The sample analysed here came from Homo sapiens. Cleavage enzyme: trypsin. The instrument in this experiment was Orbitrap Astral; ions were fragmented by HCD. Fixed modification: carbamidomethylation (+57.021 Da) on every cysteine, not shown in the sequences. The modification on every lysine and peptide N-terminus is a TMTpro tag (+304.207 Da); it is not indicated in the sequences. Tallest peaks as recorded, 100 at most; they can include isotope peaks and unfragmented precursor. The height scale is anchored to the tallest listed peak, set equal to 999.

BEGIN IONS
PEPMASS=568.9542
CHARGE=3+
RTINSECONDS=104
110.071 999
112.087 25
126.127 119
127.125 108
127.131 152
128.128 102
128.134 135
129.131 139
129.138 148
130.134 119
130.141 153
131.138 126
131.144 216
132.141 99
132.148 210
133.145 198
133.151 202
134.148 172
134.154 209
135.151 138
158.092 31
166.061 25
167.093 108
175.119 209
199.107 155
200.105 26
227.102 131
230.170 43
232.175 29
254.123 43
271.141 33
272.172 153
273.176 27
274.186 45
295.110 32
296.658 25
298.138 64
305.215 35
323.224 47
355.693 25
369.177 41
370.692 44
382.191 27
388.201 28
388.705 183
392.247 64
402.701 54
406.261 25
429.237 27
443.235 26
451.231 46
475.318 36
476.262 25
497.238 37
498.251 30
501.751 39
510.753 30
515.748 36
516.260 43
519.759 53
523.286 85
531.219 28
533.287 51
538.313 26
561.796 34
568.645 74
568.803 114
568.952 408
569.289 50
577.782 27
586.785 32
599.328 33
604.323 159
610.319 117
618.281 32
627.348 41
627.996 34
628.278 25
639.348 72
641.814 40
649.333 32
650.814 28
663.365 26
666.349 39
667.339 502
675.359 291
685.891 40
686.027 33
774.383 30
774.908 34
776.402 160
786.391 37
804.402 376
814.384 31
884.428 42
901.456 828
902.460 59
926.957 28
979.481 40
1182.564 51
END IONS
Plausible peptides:
1. SMSGHPEAAQMVR (99%)
PTMs: only the fixed ones
Calculated mass: 1703.8408 Da
Precursor mass error: -0.0 ppm
Intensity explained: 83%
Cleavages seen: 12 of 12
Protein match: Cytoskeleton-associated protein 5 (CKAP5, Q14008)
Measured neutral mass: 1703.841 Da
What each peak is: 110.071: H immonium | 112.087: R-NH3 immonium | 126.127: reporter ion | 127.125: reporter ion | 127.131: reporter ion | 128.128: reporter ion | 128.134: reporter ion | 129.131: reporter ion | 129.138: reporter ion | 130.134: reporter ion | 130.141: reporter ion | 131.138: reporter ion | 131.144: reporter ion | 132.141: reporter ion | 132.148: reporter ion | 133.145: reporter ion | 133.151: reporter ion | 134.148: reporter ion | 134.154: reporter ion | 135.151: reporter ion | 158.092: y1-NH3 | 175.119: y1 | 199.107: PE-CO internal | 200.105: AQ internal | 227.102: PE internal | 271.141: AAQ internal | 274.186: y2 | 298.138: PEA internal | 305.215: intact tag | 369.177: PEAA internal | 388.201: y3-NH3 | 392.247: b1 | 402.701: b5^2 | 451.231: b6^2 | 497.238: PEAAQ internal | 510.753: y9-H2O^2 | 515.748: b7^2 | 516.260: y4-NH3 | 519.759: y9^2 | 523.286: b2 | 533.287: y4 | 568.952: parent^3 | 569.289: parent^3+i | 577.782: b9-H2O^2 | 586.785: b9^2 | 604.323: y5 | 610.319: b3 | 628.278: PEAAQM internal | 639.348: a4 | 641.814: b10-H2O^2 | 649.333: b4-H2O | 650.814: b10^2 | 667.339: b4 | 675.359: y6 | 776.402: a5 | 786.391: b5-H2O | 804.402: b5 | 884.428: y8-NH3 | 901.456: b6 | 902.460: b6+i | 1182.564: y11